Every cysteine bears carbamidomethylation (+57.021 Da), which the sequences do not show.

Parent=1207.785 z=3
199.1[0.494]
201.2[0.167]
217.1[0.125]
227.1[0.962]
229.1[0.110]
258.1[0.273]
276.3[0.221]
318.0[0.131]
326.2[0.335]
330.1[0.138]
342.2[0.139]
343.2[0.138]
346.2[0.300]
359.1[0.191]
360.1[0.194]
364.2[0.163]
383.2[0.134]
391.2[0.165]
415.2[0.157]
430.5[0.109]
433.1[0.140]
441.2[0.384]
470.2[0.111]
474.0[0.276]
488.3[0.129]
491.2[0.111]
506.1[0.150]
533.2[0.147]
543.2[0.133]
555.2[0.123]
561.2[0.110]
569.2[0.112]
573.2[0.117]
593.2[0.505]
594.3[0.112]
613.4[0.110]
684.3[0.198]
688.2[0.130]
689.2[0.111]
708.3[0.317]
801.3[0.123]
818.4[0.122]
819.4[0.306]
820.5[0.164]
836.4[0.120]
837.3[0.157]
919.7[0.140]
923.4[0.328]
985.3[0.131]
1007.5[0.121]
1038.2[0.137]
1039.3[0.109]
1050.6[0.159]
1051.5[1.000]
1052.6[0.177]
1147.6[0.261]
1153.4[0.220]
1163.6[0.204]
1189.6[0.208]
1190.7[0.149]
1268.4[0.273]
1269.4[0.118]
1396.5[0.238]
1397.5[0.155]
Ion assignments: 276.3: y2+, 391.2: y3+, 593.2: y5+, 708.3: y6+, 836.4: y7+, 923.4: y8+, 1038.2: y9+, 1153.4: y10+, 1268.4: y11+, 1396.5: y13+, 364.2: b3+, 985.3: b8+, 258.1: y2-H2O+, 217.1: b2-H2O+, 346.2: b3-H2O+, 837.3: b7-NH3+, 594.3: y5+ isotope, 1039.3: y9+ isotope, 1269.4: y11+ isotope, 1397.5: y13+ isotope
Call: FSEMMNNMGGDEDVDLPEVDGADDDSQDSDDEK
How sure: 0.90
Elemental formula: C142H213N37O68S3 | Monoisotopic mass: 3620.3509 Da | Intensity explained: 31% | Protein match: Prostaglandin E synthase 3 (PTGES3, Q15185) | Organism: Homo sapiens | Observed mass: 3620.333 Da | Order taken from the database: F1-E3, M4-M8, G9-D20, G21-A22, S29-D30, E32-K33

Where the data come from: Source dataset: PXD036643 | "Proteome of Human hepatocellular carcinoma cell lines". This one is from Homo sapiens. Experimental condition: run type: fraction series; strain: HCCLM3; material: cultured cells; health: hepatocellular carcinoma; medium: DMEM with 10% fetal bovine serum; extract: whole-cell lysate tryptic peptides, high-pH reversed-phase fractionated; fraction: 1. Proteins were cut into peptides with trypsin. Note that the data were acquired on Q Exactive HF with HCD fragmentation. Low-resolution MS/MS; allow 0.5 m/z on fragment masses.